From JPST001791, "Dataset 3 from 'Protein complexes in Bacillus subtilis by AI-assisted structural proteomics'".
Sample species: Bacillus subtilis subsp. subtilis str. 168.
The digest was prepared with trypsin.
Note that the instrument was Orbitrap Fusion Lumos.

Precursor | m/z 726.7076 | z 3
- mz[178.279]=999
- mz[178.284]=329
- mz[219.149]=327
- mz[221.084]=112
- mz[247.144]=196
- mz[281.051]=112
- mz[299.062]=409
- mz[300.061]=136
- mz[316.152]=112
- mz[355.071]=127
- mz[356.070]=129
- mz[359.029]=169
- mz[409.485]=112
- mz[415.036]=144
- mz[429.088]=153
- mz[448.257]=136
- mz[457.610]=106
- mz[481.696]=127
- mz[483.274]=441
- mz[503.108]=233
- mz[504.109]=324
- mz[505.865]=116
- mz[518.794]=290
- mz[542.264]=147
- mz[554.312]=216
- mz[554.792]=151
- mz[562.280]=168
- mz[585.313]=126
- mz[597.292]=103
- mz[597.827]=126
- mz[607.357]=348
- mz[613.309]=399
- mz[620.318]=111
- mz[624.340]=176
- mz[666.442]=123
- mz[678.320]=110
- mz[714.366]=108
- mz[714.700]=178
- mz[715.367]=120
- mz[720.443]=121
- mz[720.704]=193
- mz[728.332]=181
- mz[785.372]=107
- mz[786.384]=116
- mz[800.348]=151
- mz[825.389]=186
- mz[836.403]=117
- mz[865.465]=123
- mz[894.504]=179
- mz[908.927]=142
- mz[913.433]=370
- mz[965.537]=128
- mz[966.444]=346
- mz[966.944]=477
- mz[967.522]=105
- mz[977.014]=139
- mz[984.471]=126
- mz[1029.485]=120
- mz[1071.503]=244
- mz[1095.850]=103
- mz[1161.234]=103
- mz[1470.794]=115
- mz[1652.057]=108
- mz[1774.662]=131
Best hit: ERIVPIGEAAASAIEEYMTK (confidence 90%)
Modifications: none
Calculated monoisotopic mass: 2177.1038 Da
Precursor error: -1.3 ppm
Share of listed intensity explained: 23%
Cleavages seen: 8 of 19
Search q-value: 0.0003
Source protein: Tyrosine recombinase XerD (xerD, P46352)
Measured neutral mass: 2177.101 Da
Fragment matches: 483.274 [b9^2], 518.794 [b10^2], 542.264 [y4], 554.312 [b11^2], 597.827 [b12^2], 624.340 [b13-18^2], 720.704 [parent-18^3], 800.348 [y6], 894.504 [b8], 913.433 [y7], 965.537 [b9], 984.471 [y8], 1071.503 [y9]